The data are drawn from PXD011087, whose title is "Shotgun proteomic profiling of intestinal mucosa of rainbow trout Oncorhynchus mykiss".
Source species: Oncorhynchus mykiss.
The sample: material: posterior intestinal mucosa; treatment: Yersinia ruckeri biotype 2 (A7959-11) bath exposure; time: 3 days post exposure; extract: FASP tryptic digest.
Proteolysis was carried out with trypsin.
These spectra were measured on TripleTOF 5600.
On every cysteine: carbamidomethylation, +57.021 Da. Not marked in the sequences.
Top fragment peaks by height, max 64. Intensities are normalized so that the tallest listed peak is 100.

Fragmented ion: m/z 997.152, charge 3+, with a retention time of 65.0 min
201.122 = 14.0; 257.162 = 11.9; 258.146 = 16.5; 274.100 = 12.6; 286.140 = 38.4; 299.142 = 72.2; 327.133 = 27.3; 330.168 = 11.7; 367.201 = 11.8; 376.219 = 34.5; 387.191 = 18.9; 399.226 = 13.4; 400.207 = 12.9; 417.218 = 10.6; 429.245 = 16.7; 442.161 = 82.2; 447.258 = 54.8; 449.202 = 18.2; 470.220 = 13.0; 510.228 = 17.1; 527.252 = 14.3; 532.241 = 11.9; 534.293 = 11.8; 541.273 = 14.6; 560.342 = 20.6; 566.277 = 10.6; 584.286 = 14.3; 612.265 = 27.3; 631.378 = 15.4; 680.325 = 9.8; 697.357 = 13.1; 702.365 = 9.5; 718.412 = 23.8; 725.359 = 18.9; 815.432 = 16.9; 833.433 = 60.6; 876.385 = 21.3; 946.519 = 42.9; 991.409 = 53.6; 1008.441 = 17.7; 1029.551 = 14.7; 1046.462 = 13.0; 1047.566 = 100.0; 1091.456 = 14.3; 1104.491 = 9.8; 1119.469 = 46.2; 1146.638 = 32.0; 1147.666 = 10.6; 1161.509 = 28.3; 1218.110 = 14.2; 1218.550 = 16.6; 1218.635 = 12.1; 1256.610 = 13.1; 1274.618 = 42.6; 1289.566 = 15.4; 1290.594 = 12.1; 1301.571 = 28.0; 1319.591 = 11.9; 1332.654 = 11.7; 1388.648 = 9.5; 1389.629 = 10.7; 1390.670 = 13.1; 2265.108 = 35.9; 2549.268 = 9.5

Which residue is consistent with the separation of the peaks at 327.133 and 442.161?
Between the peaks lies a gap of 115.028, matching aspartate (D), for which the residue mass is 115.027.

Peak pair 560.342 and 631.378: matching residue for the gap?
Peak-to-peak difference 71.036; matches alanine (A), residue mass 71.037.

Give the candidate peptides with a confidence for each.
  YYDLGLPYRDQTDDQVTIDSAIATQK - secure, 99%

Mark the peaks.
201.122 VT internal, 257.162 y2-H2O, 258.146 y2-NH3, 286.140 DLG internal, 299.142 a2, 327.133 b2, 330.168 TID internal, 376.219 y3, 387.191 IDSA internal, 399.226 DLGL internal, 417.218 y8²⁺, 429.245 y4-H2O, 442.161 b3, 447.258 y4, 449.202 YDLG internal, 560.342 y5, 612.265 b5, 631.378 y6, 697.357 a6, 718.412 y7, 725.359 b6, 815.432 y8-H2O, 833.433 y8, 946.519 y9, 1029.551 y10-H2O, 1047.566 y10, 1146.638 y11, 1218.110 y22²⁺, 1256.610 b10, 2265.108 y20

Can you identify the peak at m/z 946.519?
Ion: y9. m/z: 946.519. Corresponds to the last 9 residues (IDSAIATQK), charge 1+.